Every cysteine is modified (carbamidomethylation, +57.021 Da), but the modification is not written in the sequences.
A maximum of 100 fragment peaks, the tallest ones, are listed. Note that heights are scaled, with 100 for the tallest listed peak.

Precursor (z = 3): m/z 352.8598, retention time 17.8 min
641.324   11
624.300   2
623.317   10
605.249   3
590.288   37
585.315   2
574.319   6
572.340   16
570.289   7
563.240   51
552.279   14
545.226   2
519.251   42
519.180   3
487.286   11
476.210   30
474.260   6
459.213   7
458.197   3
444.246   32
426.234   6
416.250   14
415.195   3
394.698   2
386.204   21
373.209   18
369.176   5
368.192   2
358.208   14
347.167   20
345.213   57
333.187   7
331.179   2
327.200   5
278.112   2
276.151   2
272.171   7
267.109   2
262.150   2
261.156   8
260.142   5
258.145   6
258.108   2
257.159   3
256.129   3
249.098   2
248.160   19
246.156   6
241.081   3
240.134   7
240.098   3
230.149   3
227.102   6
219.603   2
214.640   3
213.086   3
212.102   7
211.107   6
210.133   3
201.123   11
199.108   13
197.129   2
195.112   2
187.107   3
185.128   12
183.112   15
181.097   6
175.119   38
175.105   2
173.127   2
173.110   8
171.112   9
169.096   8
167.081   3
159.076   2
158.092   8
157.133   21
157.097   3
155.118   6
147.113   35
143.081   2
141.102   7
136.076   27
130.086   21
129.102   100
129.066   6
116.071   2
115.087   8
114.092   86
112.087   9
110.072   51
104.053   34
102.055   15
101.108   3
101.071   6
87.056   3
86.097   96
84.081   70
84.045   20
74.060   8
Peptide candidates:
1. KQEPSAAPTK, probability 0.99
Molecular formula: C45H77N13O16
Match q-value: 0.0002
Source protein: Protein phosphatase 1 regulatory subunit 12B (Ppp1r12b, Q8BG95)
Organism: Mus musculus
Neutral mass: 1055.558 Da
Order taken from the database: K1-Q2
Assignments:
y1^2	74.060
E-H2O immonium	84.045
K-NH3 immonium	84.081
Q immonium	101.071
a1	101.108
E immonium	102.055
y2-NH3^2	116.071
y1-H2O	129.102
y1-NH3	130.086
y1	147.113
y3^2	173.110
y2-H2O	230.149
b2-NH3	240.134
y2	248.160
internal PSA	256.129
b2	257.159
y3-H2O	327.200
y3	345.213
a3	358.208
b3-H2O	368.192
b3-NH3	369.176
b3	386.204
y4	416.250
y5	487.286
b5-H2O	552.279
b5	570.289
y6	574.319
b6-H2O	623.317
b6-NH3	624.300
b6	641.324

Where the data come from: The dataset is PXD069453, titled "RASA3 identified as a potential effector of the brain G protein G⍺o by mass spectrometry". The material is from Mus musculus. Experimental condition: material: whole brain lysate immunoprecipitate; treatment: anti-Gαo IP, GTPγS; dose: 100 µM nucleotide; extract: gel plug in-gel tryptic digest. Protein cleavage by trypsin. Tandem mass spectra were obtained on Q Exactive Plus.